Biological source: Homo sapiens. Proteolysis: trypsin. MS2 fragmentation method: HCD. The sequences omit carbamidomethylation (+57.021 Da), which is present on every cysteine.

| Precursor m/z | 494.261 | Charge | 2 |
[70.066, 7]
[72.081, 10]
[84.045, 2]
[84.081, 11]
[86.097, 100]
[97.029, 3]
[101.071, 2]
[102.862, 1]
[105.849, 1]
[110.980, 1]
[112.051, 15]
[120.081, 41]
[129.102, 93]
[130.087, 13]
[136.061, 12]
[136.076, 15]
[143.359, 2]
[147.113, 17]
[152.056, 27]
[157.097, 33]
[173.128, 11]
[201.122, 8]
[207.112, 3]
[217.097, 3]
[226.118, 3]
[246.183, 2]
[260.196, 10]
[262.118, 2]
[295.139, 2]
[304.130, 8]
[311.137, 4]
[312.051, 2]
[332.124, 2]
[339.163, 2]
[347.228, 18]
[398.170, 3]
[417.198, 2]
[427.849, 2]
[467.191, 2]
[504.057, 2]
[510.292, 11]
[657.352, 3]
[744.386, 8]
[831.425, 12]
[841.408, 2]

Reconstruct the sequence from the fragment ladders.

Precursor: m/z 494.261; charge: 2+; neutral mass: 986.507 Da.

y fragments, read from the C-terminus, starting with one water and one proton (19.018):
y1 147.113: +128.095 = K
y2 260.196: +113.083 = L/I
y3 347.228: +87.032 = S
y4 510.292: +163.064 = Y
y6 744.386: +234.094 = perhaps A + Y, or F + S, or H + P (order unknown)
y7 831.425: +87.039 = S
Delta mass, final y ion to intact peptide (MH+): 156.09 = perhaps R, or G + V (order unknown)

b series, read from the N-terminus, beginning at a proton (1.007):
b 157.097: +156.090 = perhaps R, or G + V (order unknown)
b 841.408: +684.311 = an unresolved gap
The gap from the last b ion to the whole peptide (MH+, less water) is 128.10, which corresponds to K

Partial sequence: [156.090 Da]S[234.094 Da]YSLK. L = Leu or Ile.

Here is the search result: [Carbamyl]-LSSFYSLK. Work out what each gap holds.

[Carbamyl]-L accounts for the 156.090 gap (calc. 156.090).
SF accounts for the 234.094 gap (calc. 234.100).
Whole peptide: calculated 986.507 Da, measured 986.507.

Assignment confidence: high, 99%
Peak labels: imm L/I = 86.097 | a1 = 129.102 | imm F = 120.081 | b1 = 157.097 | y3 = 347.228 | y1 = 147.113 | imm Y = 136.076 | y1-NH3 = 130.087 | y7 = 831.425 | internal-SL-CO = 173.128 | imm K-NH3 = 84.081 | y4 = 510.292 | y2 = 260.196 | y6 = 744.386 | internal-SL = 201.122 | internal-FY = 311.137 | b2-H2O = 226.118 | internal-SFY = 398.170 | b7 = 841.408